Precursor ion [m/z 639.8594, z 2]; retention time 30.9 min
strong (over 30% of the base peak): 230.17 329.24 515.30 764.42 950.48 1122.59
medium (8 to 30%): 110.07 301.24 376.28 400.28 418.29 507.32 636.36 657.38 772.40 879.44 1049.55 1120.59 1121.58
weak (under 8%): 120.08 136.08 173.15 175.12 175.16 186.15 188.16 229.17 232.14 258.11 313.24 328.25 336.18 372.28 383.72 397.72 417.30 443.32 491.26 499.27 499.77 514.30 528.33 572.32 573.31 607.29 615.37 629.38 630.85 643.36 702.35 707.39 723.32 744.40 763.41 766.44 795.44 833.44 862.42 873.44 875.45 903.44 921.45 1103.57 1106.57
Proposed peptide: (+229.16)-VAN(+0.98)GAEMK(+229.16) [99%]
Elemental formula: C49[13C]8H97N11[15N]2O17S; Bond coverage: 7 of 7; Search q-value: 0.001; Source protein: Retroviral-like aspartic protease 1 (Asprv1, Q09PK2); Precursor neutral mass: 1277.704 Da; Residues the ladder does not order: none
Ion assignments:
b3: 515.30
y5: 764.42
intact tag: 230.17
b1: 329.24
y7: 950.48
y6: 879.44
a1: 301.24
y1: 376.28
b2: 400.28
y2: 507.32
b6: 772.40
y3: 636.36
a2: 372.28
y4: 707.39
b4: 572.32
b5: 643.36
b7: 903.44
a5: 615.37
y6-NH3: 862.42
p-H2O^2: 630.85
int GAE: 258.11
a7: 875.45

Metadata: Origin (species): Mus musculus. The sample: strain: C57BL/6N; sex: male and female mixed in TMT set. The digestion used trypsin. Mass spectrometer Orbitrap Exploris 240, fragmentation HCD.